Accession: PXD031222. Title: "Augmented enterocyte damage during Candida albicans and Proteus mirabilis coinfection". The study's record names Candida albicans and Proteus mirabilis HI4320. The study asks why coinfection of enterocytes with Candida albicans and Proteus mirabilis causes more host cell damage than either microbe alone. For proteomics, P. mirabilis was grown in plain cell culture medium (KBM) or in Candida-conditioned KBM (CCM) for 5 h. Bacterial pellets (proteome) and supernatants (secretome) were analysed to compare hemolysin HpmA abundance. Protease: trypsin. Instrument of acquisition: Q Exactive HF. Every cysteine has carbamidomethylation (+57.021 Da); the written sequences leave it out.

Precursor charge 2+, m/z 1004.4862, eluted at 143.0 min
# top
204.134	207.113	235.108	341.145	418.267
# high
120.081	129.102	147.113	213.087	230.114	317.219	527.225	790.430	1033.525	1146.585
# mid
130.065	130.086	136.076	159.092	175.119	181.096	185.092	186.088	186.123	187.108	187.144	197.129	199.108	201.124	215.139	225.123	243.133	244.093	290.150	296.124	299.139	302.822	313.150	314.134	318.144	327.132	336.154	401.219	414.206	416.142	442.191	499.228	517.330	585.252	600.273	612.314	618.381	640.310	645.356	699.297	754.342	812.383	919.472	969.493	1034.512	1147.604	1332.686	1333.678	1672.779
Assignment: SFTPDQWLNEGDTVTIGK (0.99)
Mods: none; Chemical formula: C89H134N22O31; Precursor error: -0.3 ppm; Share of listed intensity explained: 78%; From protein: Metallo-beta-lactamase superfamily protein (PMI0732, B4ET44); Location: 104-121; Taxon: Proteus mirabilis; Observed mass: 2006.958 Da; Order not fixed by the main ion series: S1-F2, P4-Q6, G11-D12
Annotated peaks: 120.081: imm(F) | 129.102: y1-H2O | 130.086: y1-NH3 | 147.113: y1 | 159.092: imm(W) | 181.096: internal TP-H2O | 185.092: internal PD-CO | 186.123: y2-H2O | 187.108: y2-NH3 | 187.144: internal TI-CO | 197.129: internal TI-H2O | 199.108: internal TP | 201.124: internal TV | 204.134: y2 | 207.113: a2 | 213.087: internal PD | 215.139: internal TI | 235.108: b2 | 244.093: internal DQ | 296.124: internal TPD-H2O | 314.134: internal TPD | 317.219: y3 | 318.144: b3-H2O | 336.154: b3 | 341.145: internal PDQ | 416.142: internal NEGD | 418.267: y4 | 442.191: internal TPDQ | 517.330: y5 | 527.225: internal PDQW | 618.381: y6 | 640.310: internal PDQWL | 790.430: y8 | 919.472: y9 | 1033.525: y10 | 1146.585: y11 | 1332.686: y12 | 1333.678: y12+i